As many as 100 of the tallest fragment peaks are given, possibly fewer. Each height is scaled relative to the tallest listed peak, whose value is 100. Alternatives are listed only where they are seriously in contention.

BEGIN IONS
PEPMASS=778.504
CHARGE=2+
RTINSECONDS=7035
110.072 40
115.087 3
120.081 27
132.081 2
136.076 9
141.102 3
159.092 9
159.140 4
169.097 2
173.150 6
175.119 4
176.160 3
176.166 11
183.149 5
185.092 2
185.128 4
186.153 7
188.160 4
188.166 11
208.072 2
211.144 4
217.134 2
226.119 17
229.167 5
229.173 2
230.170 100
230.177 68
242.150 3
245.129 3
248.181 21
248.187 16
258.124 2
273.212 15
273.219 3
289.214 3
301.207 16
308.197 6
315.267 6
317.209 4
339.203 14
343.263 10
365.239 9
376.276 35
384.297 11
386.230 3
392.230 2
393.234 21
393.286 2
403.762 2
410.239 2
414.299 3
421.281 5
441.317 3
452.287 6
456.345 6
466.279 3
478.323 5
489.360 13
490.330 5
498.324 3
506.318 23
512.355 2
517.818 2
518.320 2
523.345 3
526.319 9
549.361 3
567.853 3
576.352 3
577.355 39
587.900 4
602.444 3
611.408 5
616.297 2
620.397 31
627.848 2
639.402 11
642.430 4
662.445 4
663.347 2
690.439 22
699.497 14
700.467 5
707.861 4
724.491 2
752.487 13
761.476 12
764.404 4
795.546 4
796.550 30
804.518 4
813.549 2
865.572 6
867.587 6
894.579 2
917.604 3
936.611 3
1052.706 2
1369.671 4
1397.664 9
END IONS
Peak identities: 120.081 imm(F) | 230.170 whole tag | 273.212 a1 | 301.207 b1 | 339.203 internal PQL | 376.276 y1 | 452.287 internal PQLL | 498.324 a3 | 506.318 y2-17 | 523.345 y2 | 526.319 b3 | 611.408 a4 | 620.397 y3 | 639.402 b4 | 724.491 a5 | 752.487 b5 | 804.518 y5 | 865.572 b6 | 917.604 y6 | 936.611 b7
Top candidate: [+229.1629]-APQLLIAPFK[+229.1629], 99%
Modified residues: a TMT 6/10/11-plex tag on the N-terminus and a TMT 6/10/11-plex tag on K10 | Elemental formula: C70[13C]8H128N14[15N]2O16 | Intensity explained: 35% | Backbone bonds with an ion: 8 of 9 | Protein match: Prolyl 4-hydroxylase subunit alpha-2 (P4HA2, O15460) | Residues: 319-328 | Organism: Homo sapiens | Observed mass: 1554.993 Da
Another precursor seems to contribute: [+229.1629]-YLAIAPPIIK[+229.1629] [z=2] - 489.360 y2 | 577.355 b3 | 602.444 y3 | 690.439 b4 | 699.497 y4 | 761.476 b5 | 796.550 y5 | 867.587 y6

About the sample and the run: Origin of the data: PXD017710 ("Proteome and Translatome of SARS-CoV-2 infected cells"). Organism of origin: Homo sapiens. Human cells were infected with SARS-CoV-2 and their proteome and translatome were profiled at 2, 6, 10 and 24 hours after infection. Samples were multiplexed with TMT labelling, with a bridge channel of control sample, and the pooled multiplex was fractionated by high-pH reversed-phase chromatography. The sample: run type: fraction series; material: cells; fraction: 8. The peptides come from proteins digested with trypsin. Instrument used: Q Exactive HF. Fragmentation used: HCD.